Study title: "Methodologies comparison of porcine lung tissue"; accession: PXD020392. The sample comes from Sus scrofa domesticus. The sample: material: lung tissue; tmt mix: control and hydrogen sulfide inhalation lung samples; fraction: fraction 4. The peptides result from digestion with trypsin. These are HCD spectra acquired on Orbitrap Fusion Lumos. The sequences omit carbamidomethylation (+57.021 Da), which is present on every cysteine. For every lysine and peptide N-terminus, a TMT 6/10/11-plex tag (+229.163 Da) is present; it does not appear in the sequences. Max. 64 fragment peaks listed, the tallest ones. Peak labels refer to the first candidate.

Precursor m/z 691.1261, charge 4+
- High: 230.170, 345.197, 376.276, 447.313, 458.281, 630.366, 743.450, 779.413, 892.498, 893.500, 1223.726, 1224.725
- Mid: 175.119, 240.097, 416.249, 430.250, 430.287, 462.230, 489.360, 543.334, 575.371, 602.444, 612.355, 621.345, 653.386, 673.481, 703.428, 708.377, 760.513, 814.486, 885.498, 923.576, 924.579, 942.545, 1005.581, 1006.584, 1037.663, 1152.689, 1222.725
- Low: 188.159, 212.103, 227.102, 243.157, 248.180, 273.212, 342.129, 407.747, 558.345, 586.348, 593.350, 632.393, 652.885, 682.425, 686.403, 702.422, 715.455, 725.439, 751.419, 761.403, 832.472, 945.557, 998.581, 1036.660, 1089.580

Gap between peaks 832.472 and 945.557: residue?
The gap amounts to 113.085; the matching residue is leucine or isoleucine (L/I) at residue mass 113.084.

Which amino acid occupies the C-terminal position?
Lysine, K.

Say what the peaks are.
y1+ +K (376.28), y2+ +A (447.31), y3+ +Q (575.37), y4+ +Q (703.43), y5+ +E (832.47), y6+ +L (945.56), b2+ +EA (430.25), b3+ +L (543.33), b4+ +S (630.37), b5+ +L (743.45), b6+ +A (814.49), b7+ +Q (942.55), b8+ +M[Oxidation] (1089.58), y2-NH3+ (430.29), y3-NH3+ (558.35), y4-NH3+ (686.40), b4-H2O+ (612.36), b5-H2O+ (725.44), a5+ (715.46), intact tag (230.17)

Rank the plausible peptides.
EALSLAQM[Oxidation]QEQTLQLEQQAK - high

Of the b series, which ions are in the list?
b2, b3, b4, b5, b6, b7 and b8.

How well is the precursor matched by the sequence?
Taking 691.1256 as the calculated m/z, the error equals +0.7 ppm.